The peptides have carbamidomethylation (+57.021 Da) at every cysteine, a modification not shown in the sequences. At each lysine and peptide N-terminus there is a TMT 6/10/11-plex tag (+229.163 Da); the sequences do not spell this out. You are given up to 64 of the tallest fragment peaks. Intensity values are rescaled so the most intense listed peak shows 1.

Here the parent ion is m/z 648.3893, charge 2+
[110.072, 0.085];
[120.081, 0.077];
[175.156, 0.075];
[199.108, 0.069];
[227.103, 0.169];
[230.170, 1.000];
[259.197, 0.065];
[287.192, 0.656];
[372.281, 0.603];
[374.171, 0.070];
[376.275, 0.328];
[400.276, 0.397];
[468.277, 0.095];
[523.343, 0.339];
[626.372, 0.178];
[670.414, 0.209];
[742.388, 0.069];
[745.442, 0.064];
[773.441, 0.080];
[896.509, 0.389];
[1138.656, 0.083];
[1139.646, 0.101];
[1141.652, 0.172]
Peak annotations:
376.275: y1+
523.343: y2+
670.414: y3+
896.509: y5+
287.192: b1+
400.276: b2+
626.372: b4+
773.441: b5+
259.197: a1+
372.281: a2+
745.442: a5+
199.108: int PE-CO
227.103: int PE
374.171: int PEF
120.081: Imm-F
230.170: whole tag
What it could be: {"GLPEFFK": "99%"}
Molecular formula: C58[13C]8H100N10[15N]2O14 | Mass error: -3.9 ppm | Backbone bonds with an ion: 5 of 6 | From protein: glutathione transferase (gstt1a, E7EZ94) | Protein positions: 228-234 | Protein's organism: Danio rerio | Observed mass: 1294.764 Da

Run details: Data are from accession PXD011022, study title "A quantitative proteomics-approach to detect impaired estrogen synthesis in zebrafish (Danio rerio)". Biological source: Danio rerio. Sample conditions: material: testis; time: 21 days exposure. The proteins were cleaved with trypsin. The measurements were made on Q Exactive.